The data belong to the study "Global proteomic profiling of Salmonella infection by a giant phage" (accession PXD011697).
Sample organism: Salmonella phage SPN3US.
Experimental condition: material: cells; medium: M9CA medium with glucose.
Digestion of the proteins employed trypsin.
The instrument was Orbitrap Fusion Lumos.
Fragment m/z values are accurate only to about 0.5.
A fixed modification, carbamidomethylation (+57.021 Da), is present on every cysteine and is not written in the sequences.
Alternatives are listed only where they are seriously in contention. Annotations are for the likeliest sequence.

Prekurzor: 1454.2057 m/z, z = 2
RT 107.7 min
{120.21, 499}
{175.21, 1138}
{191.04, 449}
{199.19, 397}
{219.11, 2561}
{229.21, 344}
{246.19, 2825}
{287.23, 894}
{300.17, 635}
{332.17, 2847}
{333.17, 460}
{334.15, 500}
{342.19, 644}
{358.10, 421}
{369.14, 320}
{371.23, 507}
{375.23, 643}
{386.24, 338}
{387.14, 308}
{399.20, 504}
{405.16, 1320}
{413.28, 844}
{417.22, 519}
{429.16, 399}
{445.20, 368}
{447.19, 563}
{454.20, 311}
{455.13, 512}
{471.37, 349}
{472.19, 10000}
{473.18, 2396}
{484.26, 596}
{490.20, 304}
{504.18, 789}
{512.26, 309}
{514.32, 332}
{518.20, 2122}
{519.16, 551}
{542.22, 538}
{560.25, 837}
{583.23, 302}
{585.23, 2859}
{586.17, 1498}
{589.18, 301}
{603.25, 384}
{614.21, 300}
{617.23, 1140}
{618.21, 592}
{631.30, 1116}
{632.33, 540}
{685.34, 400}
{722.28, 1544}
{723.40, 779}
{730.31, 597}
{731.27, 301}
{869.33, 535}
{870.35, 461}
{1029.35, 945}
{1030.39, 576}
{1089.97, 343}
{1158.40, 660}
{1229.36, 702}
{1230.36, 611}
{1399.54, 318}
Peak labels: {"y1 +R": 175.21, "y2 +A": 246.19, "y3 +E": 375.23, "y4 +P": 472.19, "y5 +L": 585.23, "y6 +H": 722.28, "y7 +F": 869.33, "y8 +C": 1029.35, "y9 +E": 1158.40, "y10 +A": 1229.36, "y12 +GL": 1399.54, "b2 +FA": 219.11, "b3 +I": 332.17, "b4 +I": 445.20, "b5 +D": 560.25, "b6 +A": 631.30, "b7 +V": 730.31, "y2-NH3": 229.21, "y3-NH3": 358.10, "y4-H2O": 454.20, "y4-NH3": 455.13, "b5-H2O": 542.22, "a2": 191.04, "a4": 417.22, "a6": 603.25, "y4 iso1": 473.18, "b6 iso1": 632.33, "y6 iso1": 723.40, "b7 iso1": 731.27, "y8 iso1": 1030.39, "y10 iso1": 1230.36}
Suggested sequence: FAIIDAVNGDEYLSGLAECFHLPEAR (firm, 99%)
Molecular formula: C130H195N33O41S
Monoisotopic mass: 2906.3909 Da
Mass error: +2.0 ppm
Bonds covered: 17 of 25
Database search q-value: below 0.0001
Observed mass: 2906.397 Da
Residues whose order the peaks leave open: F1-A2, N8-S14, G15-L16